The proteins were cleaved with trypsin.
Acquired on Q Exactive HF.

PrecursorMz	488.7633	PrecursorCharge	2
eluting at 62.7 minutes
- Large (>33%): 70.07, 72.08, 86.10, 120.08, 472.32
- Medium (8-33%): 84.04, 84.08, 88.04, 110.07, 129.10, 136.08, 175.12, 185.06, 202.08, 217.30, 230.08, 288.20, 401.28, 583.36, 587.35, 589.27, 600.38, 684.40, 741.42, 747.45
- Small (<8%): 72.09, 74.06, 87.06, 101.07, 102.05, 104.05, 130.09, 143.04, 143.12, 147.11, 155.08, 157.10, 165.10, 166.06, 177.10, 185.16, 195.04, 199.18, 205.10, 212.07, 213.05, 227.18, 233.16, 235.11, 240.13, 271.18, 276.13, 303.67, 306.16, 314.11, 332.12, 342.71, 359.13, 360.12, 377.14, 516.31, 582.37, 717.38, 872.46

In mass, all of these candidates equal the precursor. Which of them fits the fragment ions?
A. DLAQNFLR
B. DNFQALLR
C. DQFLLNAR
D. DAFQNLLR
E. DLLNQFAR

Candidate B. Count the b and y ions that match: 2 for A, 8 for B, 1 for C, 3 for D and 1 for E.

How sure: near certain
Annotated peaks: 84.04 [imm. Q-NH3], 86.10 [imm. L/I], 87.06 [imm. N], 88.04 [a1], 101.07 [imm. Q], 120.08 [imm. F], 175.12 [y1], 199.18 [int(LL-CO)], 202.08 [a2], 212.07 [b2-H2O], 213.05 [b2-NH3], 227.18 [int(LL)], 230.08 [b2], 271.18 [y2-NH3], 276.13 [int(FQ)], 288.20 [y2], 359.13 [b3-H2O], 360.12 [b3-NH3], 377.14 [b3], 401.28 [y3], 472.32 [y4], 583.36 [y5-NH3], 600.38 [y5], 747.45 [y6]